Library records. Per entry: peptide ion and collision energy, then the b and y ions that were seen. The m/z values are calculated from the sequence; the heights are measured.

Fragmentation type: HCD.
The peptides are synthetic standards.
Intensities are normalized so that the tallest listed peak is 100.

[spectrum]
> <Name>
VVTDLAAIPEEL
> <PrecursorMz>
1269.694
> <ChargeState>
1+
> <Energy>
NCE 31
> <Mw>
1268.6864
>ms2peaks
[199.144,6] "b2"
[261.145,3] "y2"
[300.192,3] "b3"
[415.219,15] "b4"
[487.240,57] "y4"
[528.303,18] "b5"
[599.340,50] "b6"
[600.324,15] "y5"
[670.377,100] "b7"
[783.461,11] "b8"

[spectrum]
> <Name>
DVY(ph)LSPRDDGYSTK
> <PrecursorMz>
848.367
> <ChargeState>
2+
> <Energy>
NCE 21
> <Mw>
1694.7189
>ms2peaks
[147.113,16] "y1"
[248.160,20] "y2"
[335.193,15] "y3"
[458.132,29] "b3"
[555.277,84] "y5"
[571.216,47] "b4"
[619.804,20] "y11++"
[658.248,34] "b5"
[670.304,23] "y6"
[741.319,86] "y12++"
[755.301,31] "b6"
[790.853,100] "y13++"
[1026.429,53] "b8"
[1038.485,67] "y9"
[1125.517,72] "y10"
[1141.456,53] "b9"

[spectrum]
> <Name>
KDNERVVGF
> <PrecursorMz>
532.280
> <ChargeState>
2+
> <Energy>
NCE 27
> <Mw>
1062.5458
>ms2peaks
[166.086,17] "y1"
[223.108,25] "y2"
[244.129,10] "b2"
[322.176,6] "y3"
[371.696,6] "b6++"
[421.230,72] "b7++"
[449.741,21] "b8++"
[487.215,2] "b4"
[577.346,9] "y5"
[643.316,5] "b5"
[706.388,6] "y6"
[742.384,9] "b6"
[820.431,42] "y7"
[841.453,12] "b7"
[898.474,7] "b8"
[935.458,100] "y8"

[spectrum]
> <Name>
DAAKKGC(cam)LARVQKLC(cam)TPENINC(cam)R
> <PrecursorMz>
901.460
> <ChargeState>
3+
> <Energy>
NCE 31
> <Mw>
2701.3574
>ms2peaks
[175.119,6] "y1"
[187.071,13] "b2"
[258.108,7] "b3"
[514.298,14] "b5"
[571.320,4] "b6"
[649.854,8] "b12++"
[676.320,9] "y5"
[702.840,6] "y11++"
[713.901,11] "b13++"
[770.443,11] "b14++"
[850.458,6] "b15++"
[894.454,6] "y14++"
[900.982,12] "b16++"
[929.972,8] "y15++"
[1003.463,7] "y8"
[1066.530,10] "y17++"
[1095.040,100] "y18++"
[1159.088,65] "y19++"
[1163.493,11] "y9"
[1223.135,5] "y20++"

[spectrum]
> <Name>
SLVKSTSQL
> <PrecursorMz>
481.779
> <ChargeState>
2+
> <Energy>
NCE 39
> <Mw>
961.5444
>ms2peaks
[132.102,78] "y1"
[201.123,100] "b2"
[260.160,9] "y2"
[300.192,17] "b3"
[347.193,4] "y3"
[428.287,7] "b4"
[515.319,14] "b5"
[616.366,8] "b6"
[663.367,17] "y6"
[703.398,10] "b7"
[762.436,18] "y7"

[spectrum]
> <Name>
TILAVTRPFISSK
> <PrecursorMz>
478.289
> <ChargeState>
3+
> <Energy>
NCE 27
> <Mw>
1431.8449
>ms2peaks
[147.113,2] "y1"
[215.139,14] "b2"
[234.145,3] "y2"
[321.177,3] "y3"
[328.223,2] "b3"
[468.269,3] "y8++"
[517.803,10] "y9++"
[553.322,25] "y10++"
[609.864,100] "y11++"
[666.406,3] "y12++"
[678.382,2] "y6"
[935.531,2] "y8"
[1034.599,2] "y9"